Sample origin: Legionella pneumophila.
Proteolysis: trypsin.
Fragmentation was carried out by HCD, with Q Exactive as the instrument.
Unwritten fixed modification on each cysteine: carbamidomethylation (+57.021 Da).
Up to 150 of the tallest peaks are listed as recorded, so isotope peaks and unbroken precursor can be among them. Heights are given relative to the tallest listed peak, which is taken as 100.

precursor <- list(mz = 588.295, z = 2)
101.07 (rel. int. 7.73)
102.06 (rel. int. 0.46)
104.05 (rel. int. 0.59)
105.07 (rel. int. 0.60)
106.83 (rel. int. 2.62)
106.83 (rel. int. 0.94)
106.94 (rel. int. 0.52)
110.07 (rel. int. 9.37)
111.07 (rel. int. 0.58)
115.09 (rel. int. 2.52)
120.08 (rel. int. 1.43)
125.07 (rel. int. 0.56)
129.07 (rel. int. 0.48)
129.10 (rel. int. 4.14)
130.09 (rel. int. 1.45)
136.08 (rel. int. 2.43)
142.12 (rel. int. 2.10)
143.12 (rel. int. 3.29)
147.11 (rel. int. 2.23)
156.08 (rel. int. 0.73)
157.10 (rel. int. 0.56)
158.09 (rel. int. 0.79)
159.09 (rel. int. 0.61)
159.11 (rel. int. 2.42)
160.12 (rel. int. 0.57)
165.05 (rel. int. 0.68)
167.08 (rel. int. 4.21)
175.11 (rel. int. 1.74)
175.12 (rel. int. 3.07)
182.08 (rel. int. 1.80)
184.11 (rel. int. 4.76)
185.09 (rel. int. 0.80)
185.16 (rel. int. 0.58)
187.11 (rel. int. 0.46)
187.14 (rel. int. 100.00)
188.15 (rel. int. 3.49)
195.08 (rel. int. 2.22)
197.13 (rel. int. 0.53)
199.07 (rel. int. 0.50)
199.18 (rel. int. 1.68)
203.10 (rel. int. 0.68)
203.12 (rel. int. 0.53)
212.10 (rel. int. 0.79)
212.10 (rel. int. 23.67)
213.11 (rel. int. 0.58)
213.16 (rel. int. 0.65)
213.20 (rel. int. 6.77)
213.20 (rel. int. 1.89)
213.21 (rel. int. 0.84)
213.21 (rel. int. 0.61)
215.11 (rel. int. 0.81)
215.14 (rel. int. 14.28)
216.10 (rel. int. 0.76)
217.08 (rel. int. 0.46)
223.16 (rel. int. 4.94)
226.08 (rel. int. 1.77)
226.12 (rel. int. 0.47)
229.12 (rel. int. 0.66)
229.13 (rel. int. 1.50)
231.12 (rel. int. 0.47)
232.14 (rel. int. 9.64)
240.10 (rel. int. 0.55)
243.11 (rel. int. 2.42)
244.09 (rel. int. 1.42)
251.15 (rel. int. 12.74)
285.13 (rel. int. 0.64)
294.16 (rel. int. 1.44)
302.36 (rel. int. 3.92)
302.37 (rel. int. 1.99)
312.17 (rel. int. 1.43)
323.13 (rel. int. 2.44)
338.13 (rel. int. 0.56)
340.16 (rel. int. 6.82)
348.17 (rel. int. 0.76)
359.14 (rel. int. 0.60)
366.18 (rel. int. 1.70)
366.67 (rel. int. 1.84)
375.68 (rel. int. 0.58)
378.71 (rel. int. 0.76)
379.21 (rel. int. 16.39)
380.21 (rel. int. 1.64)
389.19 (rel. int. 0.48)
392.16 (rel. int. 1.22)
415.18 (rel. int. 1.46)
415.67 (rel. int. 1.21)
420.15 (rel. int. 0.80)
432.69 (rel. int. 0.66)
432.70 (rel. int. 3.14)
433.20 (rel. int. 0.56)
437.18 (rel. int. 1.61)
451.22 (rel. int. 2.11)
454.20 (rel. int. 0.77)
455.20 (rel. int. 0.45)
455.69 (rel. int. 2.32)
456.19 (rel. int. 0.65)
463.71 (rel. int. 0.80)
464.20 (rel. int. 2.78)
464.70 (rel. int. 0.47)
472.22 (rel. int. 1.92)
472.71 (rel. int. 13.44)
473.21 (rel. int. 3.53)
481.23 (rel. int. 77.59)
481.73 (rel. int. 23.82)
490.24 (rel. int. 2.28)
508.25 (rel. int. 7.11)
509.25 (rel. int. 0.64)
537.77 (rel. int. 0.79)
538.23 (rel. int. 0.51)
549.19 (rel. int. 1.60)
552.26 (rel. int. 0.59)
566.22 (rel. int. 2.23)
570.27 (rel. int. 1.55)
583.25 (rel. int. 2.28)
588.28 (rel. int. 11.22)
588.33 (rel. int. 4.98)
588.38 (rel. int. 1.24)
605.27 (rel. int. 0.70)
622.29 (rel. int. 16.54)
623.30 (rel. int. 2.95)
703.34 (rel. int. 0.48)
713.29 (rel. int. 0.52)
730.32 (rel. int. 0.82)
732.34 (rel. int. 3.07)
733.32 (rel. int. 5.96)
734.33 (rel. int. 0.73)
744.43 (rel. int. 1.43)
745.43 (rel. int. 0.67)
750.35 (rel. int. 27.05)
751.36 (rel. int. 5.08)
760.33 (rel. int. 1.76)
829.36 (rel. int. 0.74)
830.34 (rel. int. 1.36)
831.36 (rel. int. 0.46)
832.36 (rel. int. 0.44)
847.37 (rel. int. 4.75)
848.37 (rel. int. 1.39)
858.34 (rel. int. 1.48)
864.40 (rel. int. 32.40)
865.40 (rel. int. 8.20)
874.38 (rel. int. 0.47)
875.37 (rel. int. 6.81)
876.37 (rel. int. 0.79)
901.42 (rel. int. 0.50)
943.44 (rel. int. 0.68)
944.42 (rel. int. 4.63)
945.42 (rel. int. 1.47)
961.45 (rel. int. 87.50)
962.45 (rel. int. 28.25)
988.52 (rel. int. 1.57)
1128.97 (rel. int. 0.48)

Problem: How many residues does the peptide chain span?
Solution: 10 residues in total.

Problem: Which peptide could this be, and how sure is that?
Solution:
1) TIPNQNEFGR: 99%

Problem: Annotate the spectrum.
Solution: 175.12 y1; 232.14 y2; 379.21 y3; 508.25 y4; 622.29 y5; 750.35 y6; 375.68 y6++; 864.40 y7; 432.70 y7++; 961.45 y8; 481.23 y8++; 537.77 y9++; 215.14 b2; 158.09 y1-NH3; 215.11 y2-NH3; 490.24 y4-H2O; 605.27 y5-NH3; 732.34 y6-H2O; 733.32 y6-NH3; 366.67 y6-H2O++; 847.37 y7-NH3; 943.44 y8-H2O; 944.42 y8-NH3; 472.22 y8-H2O++; 472.71 y8-NH3++; 197.13 b2-H2O; 187.14 a2; 184.11 PN-CO internal; 212.10 PN internal; 216.10 NE-CO internal; 226.08 NE-H2O internal; 243.11 NQ internal; 244.09 NE internal; 340.16 PNQ internal; 454.20 PNQN internal; 583.25 PNQNE internal; 730.32 PNQNEF internal; 101.07 imm(Q); 102.06 imm(E); 120.08 imm(F); 188.15 a2 isotope; 213.11 PN internal isotope; 380.21 y3 isotope; 433.20 y7++ isotope; 473.21 y8-NH3++ isotope; 481.73 y8++ isotope; 509.25 y4 isotope; 623.30 y5 isotope; 734.33 y6-NH3 isotope; 751.36 y6 isotope; 848.37 y7-NH3 isotope; 865.40 y7 isotope; 945.42 y8-NH3 isotope; 962.45 y8 isotope

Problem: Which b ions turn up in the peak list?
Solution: b2.

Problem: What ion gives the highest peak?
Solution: The peak at m/z 187.14 is assigned to a2, which represents the first 2 residues (TI), charge 1+, minus CO.